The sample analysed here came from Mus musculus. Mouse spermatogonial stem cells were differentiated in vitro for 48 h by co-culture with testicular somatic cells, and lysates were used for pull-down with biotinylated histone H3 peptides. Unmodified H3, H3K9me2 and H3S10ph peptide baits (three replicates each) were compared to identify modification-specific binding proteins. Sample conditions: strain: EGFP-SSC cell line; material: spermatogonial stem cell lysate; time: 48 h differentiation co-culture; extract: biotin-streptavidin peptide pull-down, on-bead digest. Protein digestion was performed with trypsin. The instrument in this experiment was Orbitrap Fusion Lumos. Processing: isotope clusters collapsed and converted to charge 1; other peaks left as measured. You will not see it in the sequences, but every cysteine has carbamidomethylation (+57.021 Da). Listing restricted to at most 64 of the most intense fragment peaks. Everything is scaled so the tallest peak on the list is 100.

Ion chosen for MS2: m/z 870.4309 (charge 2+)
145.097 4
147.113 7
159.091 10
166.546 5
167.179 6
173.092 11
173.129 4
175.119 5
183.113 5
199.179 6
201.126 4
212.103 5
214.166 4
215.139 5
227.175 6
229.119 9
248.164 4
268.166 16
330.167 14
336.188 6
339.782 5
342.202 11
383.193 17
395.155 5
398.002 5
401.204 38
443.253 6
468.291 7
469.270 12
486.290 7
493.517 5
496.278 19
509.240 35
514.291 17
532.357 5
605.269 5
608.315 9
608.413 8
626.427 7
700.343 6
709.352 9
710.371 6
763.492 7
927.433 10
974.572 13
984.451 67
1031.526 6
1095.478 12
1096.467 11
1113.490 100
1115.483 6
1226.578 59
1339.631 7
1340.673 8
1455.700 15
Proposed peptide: ATLDLIEGSMTVCTTK - 99%
Calculated mass: 1738.8481 Da
Intensity explained: 76%
Protein: KRR1 small subunit processome component homolog (Krr1, Q8BGA5)
Residues: 89-104
Order taken from the database: A1-T2, L3-D4, S9-M10, C13-T14
Labelled peaks:
145.097 4 a2
147.113 7 y1
159.091 10 n/a
166.546 5 n/a
167.179 6 n/a
173.092 11 b2
173.129 4 int. TV-CO
175.119 5 n/a
183.113 5 int. TV-H2O
199.179 6 int. LI-CO
201.126 4 int. TV
212.103 5 n/a
214.166 4 n/a
215.139 5 int. TL
227.175 6 int. LI
229.119 9 int. LD
248.164 4 y2
268.166 16 b3-H2O
330.167 14 int. TLD
336.188 6 n/a
339.782 5 n/a
342.202 11 int. LDL
383.193 17 b4-H2O
395.155 5 n/a
398.002 5 n/a
401.204 38 b4
443.253 6 int. TLDL
468.291 7 n/a
469.270 12 n/a
486.290 7 a5
493.517 5 n/a
496.278 19 b5-H2O
509.240 35 y4
514.291 17 b5
532.357 5 n/a
605.269 5 y11-NH3^2
608.315 9 y5
608.413 8 n/a
626.427 7 n/a
700.343 6 n/a
709.352 9 y6
710.371 6 n/a
763.492 7 n/a
927.433 10 y8
974.572 13 n/a
984.451 67 y9
1031.526 6 b10
1095.478 12 y10-H2O
1096.467 11 y10-NH3
1113.490 100 y10
1115.483 6 n/a
1226.578 59 y11
1339.631 7 n/a
1340.673 8 n/a
1455.700 15 n/a